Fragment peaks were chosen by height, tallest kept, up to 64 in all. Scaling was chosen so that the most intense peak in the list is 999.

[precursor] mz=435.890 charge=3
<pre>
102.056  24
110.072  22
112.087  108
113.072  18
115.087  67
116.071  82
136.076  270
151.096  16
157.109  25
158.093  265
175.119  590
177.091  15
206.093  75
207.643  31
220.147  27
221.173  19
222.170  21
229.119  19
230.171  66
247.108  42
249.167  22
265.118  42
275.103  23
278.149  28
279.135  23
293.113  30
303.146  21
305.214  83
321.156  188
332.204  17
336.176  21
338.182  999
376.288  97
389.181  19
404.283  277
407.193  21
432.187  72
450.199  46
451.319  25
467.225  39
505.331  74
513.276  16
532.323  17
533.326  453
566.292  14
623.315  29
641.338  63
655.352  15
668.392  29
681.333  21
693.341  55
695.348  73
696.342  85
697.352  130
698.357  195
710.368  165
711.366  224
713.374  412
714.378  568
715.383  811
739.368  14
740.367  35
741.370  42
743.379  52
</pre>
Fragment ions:
175.119 y1
336.176 b3^2
157.109 y1-18
158.093 y1-17
102.056 imm E
110.072 imm H
112.087 imm R-17
305.214 cleaved tag
Possible sequences: {"[TMTpro]-HNDMESLR": "40%"}

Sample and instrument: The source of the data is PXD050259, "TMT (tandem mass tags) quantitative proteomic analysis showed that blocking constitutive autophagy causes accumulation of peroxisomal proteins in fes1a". The sample was sourced from Arabidopsis thaliana. The sample: material: seedlings; medium: MS solid medium. Digestion enzyme: trypsin. Instrument = Q Exactive HF; fragmentation = HCD.